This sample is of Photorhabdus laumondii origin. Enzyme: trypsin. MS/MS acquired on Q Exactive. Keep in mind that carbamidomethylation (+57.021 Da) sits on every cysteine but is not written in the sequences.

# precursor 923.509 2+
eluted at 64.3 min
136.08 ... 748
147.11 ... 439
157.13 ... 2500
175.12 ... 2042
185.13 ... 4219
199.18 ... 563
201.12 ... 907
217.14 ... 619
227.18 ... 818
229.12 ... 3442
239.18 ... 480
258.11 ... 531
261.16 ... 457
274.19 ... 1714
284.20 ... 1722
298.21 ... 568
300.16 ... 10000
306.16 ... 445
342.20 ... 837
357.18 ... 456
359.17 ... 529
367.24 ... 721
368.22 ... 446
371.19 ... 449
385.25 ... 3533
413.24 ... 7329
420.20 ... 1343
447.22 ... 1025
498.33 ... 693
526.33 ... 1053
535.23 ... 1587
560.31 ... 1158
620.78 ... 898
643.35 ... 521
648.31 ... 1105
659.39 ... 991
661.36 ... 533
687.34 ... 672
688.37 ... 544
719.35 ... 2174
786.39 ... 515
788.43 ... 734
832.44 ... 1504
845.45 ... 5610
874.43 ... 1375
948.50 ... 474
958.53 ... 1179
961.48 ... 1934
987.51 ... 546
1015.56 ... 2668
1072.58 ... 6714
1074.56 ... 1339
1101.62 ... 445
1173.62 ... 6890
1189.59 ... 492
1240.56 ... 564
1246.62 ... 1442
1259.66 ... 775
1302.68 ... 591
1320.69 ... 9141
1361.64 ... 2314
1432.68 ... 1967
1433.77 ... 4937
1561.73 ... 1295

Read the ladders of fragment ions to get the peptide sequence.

The precursor at m/z 923.509 with charge 2+ has a neutral mass of 1845.003 Da.

The y ions, taken from the C-terminus, build up from water plus a proton (19.018):
y1 175.12: +156.10 = R
y2 274.19: +99.07 = V
y ion 659.39: +385.20 = a stretch of undetermined residues
y ion 788.43: +129.04 = E
y ion 845.45: +57.02 = G
y ion 958.53: +113.08 = L/I
y ion 1015.56: +57.03 = G
y ion 1072.58: +57.02 = G
y ion 1173.62: +101.04 = T
y ion 1320.69: +147.07 = F
y ion 1433.77: +113.08 = L/I
Mass difference, last y ion to MH+: 412.24 = a stretch of undetermined residues

b-ion series, N-terminus onward, starting at 1.007 (a proton):
b2 229.12: +228.11 = a gap consistent with D + L/I, or E + V, or M + P
b3 300.16: +71.04 = A
b4 413.24: +113.08 = L/I
b5 526.33: +113.09 = L/I

These singly charged ions give only part of the sequence: <gap 228.11>ALLFTGGLGE<gap 385.20>VR. L = Leu or Ile.

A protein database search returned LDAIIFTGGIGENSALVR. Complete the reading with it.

- LD: calculated 228.111, observed 228.11
- NSAL: calculated 385.196, observed 385.20
Whole peptide: calculated 1845.000 Da, measured 1845.003.

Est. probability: 99%
Ion assignments: int(AI-CO) = 157.13 | y1 = 175.12 | int(AI) = 185.13 | int(II-CO) = 199.18 | a2 = 201.12 | int(II) = 227.18 | b2 = 229.12 | int(IF) = 261.16 | y2 = 274.19 | int(ALV) = 284.20 | int(AII) = 298.21 | b3 = 300.16 | int(GIGE) = 357.18 | a4 = 385.25 | b4 = 413.24 | a5 = 498.33 | b5 = 526.33 | y6 = 659.39 | y7 = 788.43 | y8 = 845.45 | y9 = 958.53 | y10 = 1015.56 | y11 = 1072.58 | y12 = 1173.62 | y13-H2O = 1302.68 | y13 = 1320.69 | y14 = 1433.77